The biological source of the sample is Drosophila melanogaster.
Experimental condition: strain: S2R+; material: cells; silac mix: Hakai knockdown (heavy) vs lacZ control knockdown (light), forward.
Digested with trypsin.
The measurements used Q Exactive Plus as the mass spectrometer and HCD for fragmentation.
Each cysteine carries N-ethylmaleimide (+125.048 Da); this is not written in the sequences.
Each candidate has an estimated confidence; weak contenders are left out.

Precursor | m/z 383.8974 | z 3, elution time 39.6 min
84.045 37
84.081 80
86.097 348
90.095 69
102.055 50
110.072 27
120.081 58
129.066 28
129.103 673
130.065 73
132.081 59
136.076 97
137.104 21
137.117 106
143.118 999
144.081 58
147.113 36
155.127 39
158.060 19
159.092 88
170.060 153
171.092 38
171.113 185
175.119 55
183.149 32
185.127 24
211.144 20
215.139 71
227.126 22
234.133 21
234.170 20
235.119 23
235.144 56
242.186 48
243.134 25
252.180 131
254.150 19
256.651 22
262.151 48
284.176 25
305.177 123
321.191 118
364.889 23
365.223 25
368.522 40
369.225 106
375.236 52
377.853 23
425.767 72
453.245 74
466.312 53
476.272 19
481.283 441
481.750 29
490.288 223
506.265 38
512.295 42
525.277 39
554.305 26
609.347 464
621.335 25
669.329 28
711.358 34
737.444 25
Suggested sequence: GIELKPHISR
Confidence: secure, 99%
Mods: none
Chemical formula: C51H88N16O14
Error: +3.3 ppm
Matched intensity: 59%
Cleavages seen: 9 of 9
Protein match: Rab proteins geranylgeranyltransferase component A (Rep, Q9V8W3)
Residues: 318-327
Taxon: Drosophila melanogaster
Order not fixed by the main ion series: none
Interpreted peaks: 84.045 -> imm(E-H2O), 84.081 -> imm(K-NH3), 86.097 -> imm(L/I), 102.055 -> imm(E), 110.072 -> imm(H), 143.118 -> a2+, 171.113 -> b2+, 175.119 -> y1+, 215.139 -> internal IE-CO, 235.119 -> internal PH, 242.186 -> internal LK, 243.134 -> internal IE, 256.651 -> y4++, 262.151 -> y2+, 305.177 -> y5++, 364.889 -> y9+++, 365.223 -> y9+++ M+1, 369.225 -> y6++, 375.236 -> y3+, 425.767 -> y7++, 481.283 -> y8-H2O++, 490.288 -> y8++, 512.295 -> y4+, 609.347 -> y5+, 737.444 -> y6+